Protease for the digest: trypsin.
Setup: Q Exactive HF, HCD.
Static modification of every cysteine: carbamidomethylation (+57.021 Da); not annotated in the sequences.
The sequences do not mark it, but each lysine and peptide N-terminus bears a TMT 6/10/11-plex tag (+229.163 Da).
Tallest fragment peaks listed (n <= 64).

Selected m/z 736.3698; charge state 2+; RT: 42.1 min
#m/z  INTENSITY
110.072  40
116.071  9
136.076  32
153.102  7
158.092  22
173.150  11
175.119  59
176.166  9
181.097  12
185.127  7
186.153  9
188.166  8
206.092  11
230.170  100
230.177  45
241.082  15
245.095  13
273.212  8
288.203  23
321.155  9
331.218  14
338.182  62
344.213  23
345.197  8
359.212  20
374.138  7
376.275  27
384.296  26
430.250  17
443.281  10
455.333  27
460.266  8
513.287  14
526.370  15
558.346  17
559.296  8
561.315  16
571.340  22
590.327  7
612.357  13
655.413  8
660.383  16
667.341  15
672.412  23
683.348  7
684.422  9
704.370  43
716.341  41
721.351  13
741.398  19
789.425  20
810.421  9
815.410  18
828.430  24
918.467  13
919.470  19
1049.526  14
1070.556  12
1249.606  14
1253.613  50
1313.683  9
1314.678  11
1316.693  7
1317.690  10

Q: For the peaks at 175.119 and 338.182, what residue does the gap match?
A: Subtraction gives 163.063, which matches the residue mass of tyrosine (Y) (163.063).

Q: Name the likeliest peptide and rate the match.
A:
#1 EAM[Oxidation]VESIEYR: 0.99

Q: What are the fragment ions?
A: 230.170 (whole tag) | 338.182 (y2) | 175.119 (y1) | 704.370 (p-CH4SO(2+)) | 136.076 (immonium Y) | 828.430 (b6-CH4SO) | 158.092 (y1-NH3) | 359.212 (b1) | 741.398 (b5-CH4SO) | 430.250 (b2) | 667.341 (y5) | 513.287 (b3-CH4SO) | 331.218 (a1) | 1049.526 (y9-CH4SO) | 612.357 (b4-CH4SO) | 1070.556 (b8-CH4SO) | 321.155 (y2-NH3)

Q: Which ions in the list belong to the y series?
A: y1, y2 and y5.

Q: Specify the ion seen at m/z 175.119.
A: That peak, m/z 175.119, is y1: the last residue (R), charge 1+.

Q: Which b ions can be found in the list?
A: b1 and b2.

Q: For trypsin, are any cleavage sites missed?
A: No missed cleavages.